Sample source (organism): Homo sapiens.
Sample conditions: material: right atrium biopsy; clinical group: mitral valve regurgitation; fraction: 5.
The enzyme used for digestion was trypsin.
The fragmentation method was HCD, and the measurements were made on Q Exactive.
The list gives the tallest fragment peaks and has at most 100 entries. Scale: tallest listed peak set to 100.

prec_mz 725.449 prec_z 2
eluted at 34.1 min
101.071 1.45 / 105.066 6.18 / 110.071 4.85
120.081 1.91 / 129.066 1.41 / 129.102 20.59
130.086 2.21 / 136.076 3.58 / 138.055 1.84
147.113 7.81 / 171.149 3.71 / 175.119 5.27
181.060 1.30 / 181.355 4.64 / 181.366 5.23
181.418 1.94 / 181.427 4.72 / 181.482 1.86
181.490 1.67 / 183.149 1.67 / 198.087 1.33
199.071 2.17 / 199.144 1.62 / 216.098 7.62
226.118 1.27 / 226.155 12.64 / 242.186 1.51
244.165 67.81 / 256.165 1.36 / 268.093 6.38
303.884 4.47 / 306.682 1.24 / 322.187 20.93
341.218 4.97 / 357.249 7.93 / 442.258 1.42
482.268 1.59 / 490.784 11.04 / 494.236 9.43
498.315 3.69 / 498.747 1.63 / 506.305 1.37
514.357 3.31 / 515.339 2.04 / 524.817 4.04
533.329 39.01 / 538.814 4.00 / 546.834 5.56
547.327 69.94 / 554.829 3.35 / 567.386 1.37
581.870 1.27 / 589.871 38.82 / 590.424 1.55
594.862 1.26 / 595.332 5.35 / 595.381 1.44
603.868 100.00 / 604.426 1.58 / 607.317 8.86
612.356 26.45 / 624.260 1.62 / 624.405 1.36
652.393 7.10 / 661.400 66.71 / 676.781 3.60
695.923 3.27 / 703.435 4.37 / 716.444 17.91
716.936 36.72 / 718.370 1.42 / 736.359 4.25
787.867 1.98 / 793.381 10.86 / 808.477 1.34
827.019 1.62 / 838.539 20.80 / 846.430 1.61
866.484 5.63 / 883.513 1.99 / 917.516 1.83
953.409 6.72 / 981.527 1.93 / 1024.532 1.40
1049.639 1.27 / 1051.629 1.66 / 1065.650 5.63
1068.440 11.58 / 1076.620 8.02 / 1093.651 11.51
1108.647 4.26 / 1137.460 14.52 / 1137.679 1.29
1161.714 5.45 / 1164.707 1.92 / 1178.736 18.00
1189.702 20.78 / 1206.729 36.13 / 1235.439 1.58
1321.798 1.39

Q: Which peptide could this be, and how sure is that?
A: RRLADLTGPIIPK
Match confidence: 99%

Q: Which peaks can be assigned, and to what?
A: 129.102 = y1-H2O; 130.086 = y1-NH3; 147.113 = y1; 226.155 = y2-H2O; 244.165 = y2; 357.249 = y3; 442.258 = b8^2; 482.268 = b9-NH3^2; 490.784 = b9^2; 538.814 = b10-NH3^2; 547.327 = b10^2; 567.386 = y5; 594.862 = b11-H2O^2; 595.332 = b5-NH3; 603.868 = b11^2; 612.356 = b5; 624.405 = y6; 652.393 = b12^2; 716.444 = parent-H2O^2; 716.936 = parent-NH3^2; 808.477 = b7-H2O; 838.539 = y8; 866.484 = b8-NH3; 883.513 = b8; 1065.650 = a10; 1076.620 = b10-NH3; 1093.651 = b10; 1137.679 = y11; 1178.736 = a11; 1189.702 = b11-NH3; 1206.729 = b11